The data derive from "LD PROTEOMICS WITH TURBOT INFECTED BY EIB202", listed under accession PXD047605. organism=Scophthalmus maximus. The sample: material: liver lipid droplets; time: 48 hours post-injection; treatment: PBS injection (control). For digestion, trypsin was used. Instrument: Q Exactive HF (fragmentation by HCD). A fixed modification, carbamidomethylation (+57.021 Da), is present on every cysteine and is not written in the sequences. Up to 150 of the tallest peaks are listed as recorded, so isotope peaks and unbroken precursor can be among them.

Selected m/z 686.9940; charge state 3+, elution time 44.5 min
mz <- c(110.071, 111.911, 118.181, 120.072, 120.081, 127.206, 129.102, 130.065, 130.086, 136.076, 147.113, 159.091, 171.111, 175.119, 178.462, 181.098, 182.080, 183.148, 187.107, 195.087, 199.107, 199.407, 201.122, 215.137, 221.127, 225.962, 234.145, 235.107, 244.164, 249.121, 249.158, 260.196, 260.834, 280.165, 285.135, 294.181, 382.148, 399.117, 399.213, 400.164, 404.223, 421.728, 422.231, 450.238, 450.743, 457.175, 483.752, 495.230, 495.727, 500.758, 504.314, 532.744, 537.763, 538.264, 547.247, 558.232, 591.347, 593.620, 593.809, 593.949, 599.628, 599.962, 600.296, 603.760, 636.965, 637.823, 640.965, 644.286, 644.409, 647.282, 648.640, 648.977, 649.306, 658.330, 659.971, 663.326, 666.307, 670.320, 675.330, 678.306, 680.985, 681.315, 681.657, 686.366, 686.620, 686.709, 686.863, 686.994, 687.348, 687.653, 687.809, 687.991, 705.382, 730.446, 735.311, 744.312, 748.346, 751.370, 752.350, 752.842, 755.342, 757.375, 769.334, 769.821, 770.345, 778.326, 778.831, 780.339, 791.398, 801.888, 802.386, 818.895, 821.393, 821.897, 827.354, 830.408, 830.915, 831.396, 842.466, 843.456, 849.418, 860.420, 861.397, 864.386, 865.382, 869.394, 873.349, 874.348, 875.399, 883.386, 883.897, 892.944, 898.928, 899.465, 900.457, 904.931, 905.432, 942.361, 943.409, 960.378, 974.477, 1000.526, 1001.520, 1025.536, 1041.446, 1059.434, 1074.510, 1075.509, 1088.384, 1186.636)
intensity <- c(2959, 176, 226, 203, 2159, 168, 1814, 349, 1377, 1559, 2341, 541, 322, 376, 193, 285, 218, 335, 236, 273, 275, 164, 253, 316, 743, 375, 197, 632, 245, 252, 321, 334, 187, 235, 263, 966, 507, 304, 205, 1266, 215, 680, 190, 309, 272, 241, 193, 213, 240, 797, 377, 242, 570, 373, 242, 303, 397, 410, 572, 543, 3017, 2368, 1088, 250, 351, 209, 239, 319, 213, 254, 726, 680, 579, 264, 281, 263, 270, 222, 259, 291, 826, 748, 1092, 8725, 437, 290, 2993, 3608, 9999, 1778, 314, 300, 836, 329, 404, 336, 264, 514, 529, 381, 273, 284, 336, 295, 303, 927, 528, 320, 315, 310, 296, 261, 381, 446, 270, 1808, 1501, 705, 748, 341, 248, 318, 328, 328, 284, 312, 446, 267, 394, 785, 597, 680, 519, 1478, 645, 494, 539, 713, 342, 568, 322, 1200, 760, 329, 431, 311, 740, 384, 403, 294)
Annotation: 110.07 -> immonium H; 120.08 -> immonium F; 129.10 -> y1-H2O; 130.09 -> y1-NH3; 147.11 -> y1; 159.09 -> immonium W; 187.11 -> SV internal; 195.09 -> HG internal; 201.12 -> VT internal; 235.11 -> a2; 285.14 -> FH internal; 294.18 -> y2; 382.15 -> b3-H2O; 400.16 -> b3; 421.73 -> y7²⁺; 422.23 -> y7²⁺ isotope; 450.24 -> y8²⁺; 450.74 -> y8²⁺ isotope; 457.18 -> b4; 500.76 -> y9²⁺; 504.31 -> y4; 558.23 -> b5; 591.35 -> y5; 593.81 -> y11²⁺; 599.63 -> y16³⁺; 599.96 -> y16³⁺ isotope; 600.30 -> y16³⁺ 2nd isotope; 658.33 -> y12²⁺; 680.99 -> parent-H2O³⁺; 681.32 -> parent-H2O³⁺ isotope; 686.99 -> parent³⁺; 705.38 -> y6; 744.31 -> b6; 751.37 -> y13²⁺; 769.33 -> b14-H2O²⁺; 769.82 -> b14-NH3²⁺; 778.33 -> b14²⁺; 778.83 -> b14²⁺ isotope; 801.89 -> y14²⁺; 802.39 -> y14²⁺ isotope; 821.39 -> y15-H2O²⁺; 821.90 -> y15-NH3²⁺; 830.41 -> y15²⁺; 830.92 -> y15²⁺ isotope; 842.47 -> y7; 873.35 -> b7; 874.35 -> b7 isotope; 883.39 -> b16²⁺; 898.93 -> y16²⁺; 899.47 -> y8; 942.36 -> b8-H2O; 960.38 -> b8; 1000.53 -> y9; 1041.45 -> b9-H2O; 1059.43 -> b9; 1186.64 -> y11
Ranked matches:
1. DFHGTWESVTGHNSPLFK (confidence 0.99)
Molecular formula: C94H131N25O28
Theoretical neutral mass: 2057.9595 Da
Explained intensity: 46%
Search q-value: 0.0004
Precursor neutral mass: 2057.960 Da
Specificity: one end was not made by the enzyme